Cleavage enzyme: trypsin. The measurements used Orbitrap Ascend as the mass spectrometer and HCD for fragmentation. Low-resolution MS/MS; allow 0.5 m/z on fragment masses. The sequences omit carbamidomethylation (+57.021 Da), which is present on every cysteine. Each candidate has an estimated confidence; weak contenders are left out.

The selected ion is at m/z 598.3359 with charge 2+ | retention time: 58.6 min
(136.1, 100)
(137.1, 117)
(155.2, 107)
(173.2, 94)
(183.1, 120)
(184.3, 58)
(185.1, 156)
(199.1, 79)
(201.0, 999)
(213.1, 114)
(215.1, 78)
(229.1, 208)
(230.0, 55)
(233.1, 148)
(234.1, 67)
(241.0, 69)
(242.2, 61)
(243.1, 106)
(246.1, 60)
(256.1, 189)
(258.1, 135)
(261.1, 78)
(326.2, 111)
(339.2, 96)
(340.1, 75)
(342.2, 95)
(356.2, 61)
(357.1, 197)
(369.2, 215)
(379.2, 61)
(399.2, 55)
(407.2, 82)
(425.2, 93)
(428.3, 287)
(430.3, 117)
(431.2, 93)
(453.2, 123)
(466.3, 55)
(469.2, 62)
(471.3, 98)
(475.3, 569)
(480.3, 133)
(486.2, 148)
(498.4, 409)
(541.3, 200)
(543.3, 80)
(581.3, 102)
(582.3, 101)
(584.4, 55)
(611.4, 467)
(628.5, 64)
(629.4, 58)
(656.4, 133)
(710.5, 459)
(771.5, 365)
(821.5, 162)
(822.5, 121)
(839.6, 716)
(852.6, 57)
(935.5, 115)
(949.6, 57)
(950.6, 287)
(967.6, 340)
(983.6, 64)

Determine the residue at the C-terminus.
Lysine, K.

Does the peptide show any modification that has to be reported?
Affirmative: a heavy SILAC label on K10.

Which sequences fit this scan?
DLQEVIELTK[Label:13C(6)15N(2)]
Posterior probability: 99%

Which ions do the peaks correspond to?
201.0: a2, 839.6: y7, 475.3: y8-18(2+), 611.4: y5, 710.5: y6, 498.4: y4, 967.6: y8, 950.6: y8-17, 369.2: y3, 229.1: b2, 357.1: b3, 256.1: y2, 821.5: y7-18, 486.2: b4, 480.3: y4-18, 137.1: y1-18, 155.2: y1, 339.2: b3-18, 469.2: b4-17, 949.6: y8-18

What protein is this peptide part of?
Survival of motor neuron-related-splicing factor 30 (SMNDC1, O75940), residues 38 to 47.

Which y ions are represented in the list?
y1, y2, y3, y4, y5, y6, y7 and y8.

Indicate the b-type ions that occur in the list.
b2, b3 and b4.